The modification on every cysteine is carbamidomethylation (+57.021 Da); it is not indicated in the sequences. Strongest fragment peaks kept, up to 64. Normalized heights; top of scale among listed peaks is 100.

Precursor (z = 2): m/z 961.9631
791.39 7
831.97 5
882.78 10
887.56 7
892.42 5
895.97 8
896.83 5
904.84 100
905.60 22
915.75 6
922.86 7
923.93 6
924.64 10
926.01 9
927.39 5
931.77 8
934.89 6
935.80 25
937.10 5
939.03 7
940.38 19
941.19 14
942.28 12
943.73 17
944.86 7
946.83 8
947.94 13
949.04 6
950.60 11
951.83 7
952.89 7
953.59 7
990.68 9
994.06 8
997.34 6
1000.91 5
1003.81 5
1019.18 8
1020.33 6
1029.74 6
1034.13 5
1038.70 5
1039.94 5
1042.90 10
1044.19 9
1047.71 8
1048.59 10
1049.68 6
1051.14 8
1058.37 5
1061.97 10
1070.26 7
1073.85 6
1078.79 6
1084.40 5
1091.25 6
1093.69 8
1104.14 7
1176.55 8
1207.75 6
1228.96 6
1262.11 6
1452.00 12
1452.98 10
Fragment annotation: no assignments
First choice: unassigned
Precursor neutral mass: 1921.912 Da

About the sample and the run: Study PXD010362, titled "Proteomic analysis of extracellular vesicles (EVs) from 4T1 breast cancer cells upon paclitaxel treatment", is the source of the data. The sample material stems from Mus musculus. The sample: strain: 4T1; material: extracellular vesicles; treatment: paclitaxel; time: 72 h; medium: EV-depleted medium with 5% FBS. Analysis was carried out on LTQ Orbitrap Elite. Fragment m/z values are accurate only to about 0.5.